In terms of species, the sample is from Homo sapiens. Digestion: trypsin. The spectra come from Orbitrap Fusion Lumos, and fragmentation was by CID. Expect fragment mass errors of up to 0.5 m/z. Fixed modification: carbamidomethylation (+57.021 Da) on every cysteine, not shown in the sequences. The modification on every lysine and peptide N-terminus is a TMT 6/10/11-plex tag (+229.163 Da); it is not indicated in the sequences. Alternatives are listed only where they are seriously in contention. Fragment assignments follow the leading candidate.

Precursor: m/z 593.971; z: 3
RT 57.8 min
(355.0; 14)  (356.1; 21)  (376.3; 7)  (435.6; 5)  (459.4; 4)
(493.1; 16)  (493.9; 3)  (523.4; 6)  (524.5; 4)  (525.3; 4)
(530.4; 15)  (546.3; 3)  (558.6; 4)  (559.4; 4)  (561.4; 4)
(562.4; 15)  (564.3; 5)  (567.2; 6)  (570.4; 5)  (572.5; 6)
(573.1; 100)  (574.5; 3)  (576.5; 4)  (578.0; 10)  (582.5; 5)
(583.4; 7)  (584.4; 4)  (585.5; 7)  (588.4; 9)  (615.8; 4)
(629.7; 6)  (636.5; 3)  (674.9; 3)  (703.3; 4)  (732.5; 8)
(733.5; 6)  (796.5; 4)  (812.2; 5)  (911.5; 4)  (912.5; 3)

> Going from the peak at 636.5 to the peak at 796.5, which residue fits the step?
Between the peaks lies a gap of 160.0, matching cysteine (C) with carbamidomethylation, for which the residue mass is 160.0.

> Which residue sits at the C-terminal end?
Lysine (K).

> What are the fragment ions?
573.1 = b8++ | 493.1 = b7++ | 588.4 = prec-H2O+++ | 732.5 = b5+ | 376.3 = y1+ | 523.4 = y2+ | 796.5 = y4+ | 911.5 = y5+ | 636.5 = y3+

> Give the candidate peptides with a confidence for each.
1) NGMSLHDCLM[Oxidation]K (prob. 99%)